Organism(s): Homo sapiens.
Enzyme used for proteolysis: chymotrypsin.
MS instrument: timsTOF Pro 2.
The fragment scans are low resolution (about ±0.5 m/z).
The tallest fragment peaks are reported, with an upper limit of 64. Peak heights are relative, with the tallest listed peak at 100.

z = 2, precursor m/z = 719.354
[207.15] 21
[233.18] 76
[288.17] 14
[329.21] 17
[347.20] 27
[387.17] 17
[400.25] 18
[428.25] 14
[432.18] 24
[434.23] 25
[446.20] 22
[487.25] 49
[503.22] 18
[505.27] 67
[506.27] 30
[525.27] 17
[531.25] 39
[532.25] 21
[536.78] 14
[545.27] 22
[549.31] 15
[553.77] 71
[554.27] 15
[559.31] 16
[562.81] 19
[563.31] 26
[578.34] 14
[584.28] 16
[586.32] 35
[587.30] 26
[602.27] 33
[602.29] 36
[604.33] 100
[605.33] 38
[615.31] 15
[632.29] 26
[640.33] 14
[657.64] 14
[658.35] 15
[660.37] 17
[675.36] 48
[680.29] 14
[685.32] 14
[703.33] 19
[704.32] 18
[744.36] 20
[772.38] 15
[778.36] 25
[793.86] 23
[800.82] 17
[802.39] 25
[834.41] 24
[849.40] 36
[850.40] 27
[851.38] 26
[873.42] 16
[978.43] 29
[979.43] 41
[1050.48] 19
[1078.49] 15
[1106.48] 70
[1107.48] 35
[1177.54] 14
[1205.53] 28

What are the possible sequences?
SFAQAVACAEAGVTL (0.99)

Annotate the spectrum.
b6 604.33
y2 233.18
b12 1106.48
b5 505.27
b5-H2O 487.25
b7 675.36
b6 13C 605.33
b9 849.40
b6-H2O 586.32
b12 13C 1107.48
b5 13C 506.27
b10 978.43
b13 1205.53
b4 434.23
b8 778.36
y9 834.41
a2 207.15
y7 660.37
b7-NH3 658.35
a12 1078.49
b3-H2O 288.17
a13 1177.54

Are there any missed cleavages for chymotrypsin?
1, namely after F2.

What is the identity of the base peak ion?
m/z: 604.33 | Ion: b6 | Description: the first 6 residues (SFAQAV), charge 1+

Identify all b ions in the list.
b4, b5, b6, b7, b8, b9, b10, b12 and b13.